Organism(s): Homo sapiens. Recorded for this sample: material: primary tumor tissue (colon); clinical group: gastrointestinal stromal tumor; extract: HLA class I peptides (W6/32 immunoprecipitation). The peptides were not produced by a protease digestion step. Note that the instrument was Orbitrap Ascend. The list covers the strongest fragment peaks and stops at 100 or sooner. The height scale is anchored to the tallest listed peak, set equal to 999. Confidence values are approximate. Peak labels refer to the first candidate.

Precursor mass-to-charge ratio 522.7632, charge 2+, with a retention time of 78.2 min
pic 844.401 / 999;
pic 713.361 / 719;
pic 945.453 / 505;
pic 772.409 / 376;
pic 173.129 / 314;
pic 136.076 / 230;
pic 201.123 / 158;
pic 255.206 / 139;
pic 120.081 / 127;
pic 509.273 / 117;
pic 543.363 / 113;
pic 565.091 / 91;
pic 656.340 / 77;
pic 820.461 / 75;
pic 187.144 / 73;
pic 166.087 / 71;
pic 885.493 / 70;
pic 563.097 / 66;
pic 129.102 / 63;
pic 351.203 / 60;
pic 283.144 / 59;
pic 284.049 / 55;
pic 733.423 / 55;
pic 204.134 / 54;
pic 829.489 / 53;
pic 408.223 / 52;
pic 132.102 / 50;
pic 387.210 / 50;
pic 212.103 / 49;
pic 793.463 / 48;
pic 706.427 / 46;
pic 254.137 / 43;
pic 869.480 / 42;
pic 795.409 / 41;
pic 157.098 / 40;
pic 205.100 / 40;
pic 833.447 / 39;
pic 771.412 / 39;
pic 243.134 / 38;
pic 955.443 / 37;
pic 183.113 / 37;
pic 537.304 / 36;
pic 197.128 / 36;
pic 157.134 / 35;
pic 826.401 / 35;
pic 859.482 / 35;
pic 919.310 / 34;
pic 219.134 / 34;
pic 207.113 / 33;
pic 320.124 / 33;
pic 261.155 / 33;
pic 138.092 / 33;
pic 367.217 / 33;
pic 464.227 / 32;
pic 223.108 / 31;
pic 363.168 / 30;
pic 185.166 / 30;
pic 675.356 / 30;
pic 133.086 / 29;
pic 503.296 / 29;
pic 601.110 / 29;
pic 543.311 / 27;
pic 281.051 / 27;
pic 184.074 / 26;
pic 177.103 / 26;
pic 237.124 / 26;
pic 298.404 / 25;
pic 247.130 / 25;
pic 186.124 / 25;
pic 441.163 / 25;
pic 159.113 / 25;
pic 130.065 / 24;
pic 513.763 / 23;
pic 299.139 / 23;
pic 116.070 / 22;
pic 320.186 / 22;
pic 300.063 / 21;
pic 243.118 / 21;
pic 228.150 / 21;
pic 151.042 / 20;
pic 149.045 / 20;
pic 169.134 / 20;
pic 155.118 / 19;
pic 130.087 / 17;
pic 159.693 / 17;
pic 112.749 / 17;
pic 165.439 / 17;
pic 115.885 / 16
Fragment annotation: Imm-F (120.081), y1-H2O+ (129.102), y1-NH3+ (130.087), a2+ (173.129), b2-H2O+ (183.113), y2-H2O+ (186.124), b2+ (201.123), y2+ (204.134), y3+ (351.203), int. GFTG (363.168), y4+ (408.223), y9-H2O++ (464.227), y5+ (509.273), prec-H2O++ (513.763), y6+ (656.340), y7+ (713.361), y8+ (844.401), y9+ (945.453)
Top candidate: VTMGFTGFGK 99%
Mods: none | Theoretical neutral mass: 1043.5110 Da | Precursor mass error: +0.8 ppm | Bonds covered: 8 of 9 | Protein match: WD repeat-containing protein 70 (WDR70, Q9NW82) | Position in protein: 23-32 | Species: Homo sapiens | Residues whose order the peaks leave open: G9-K10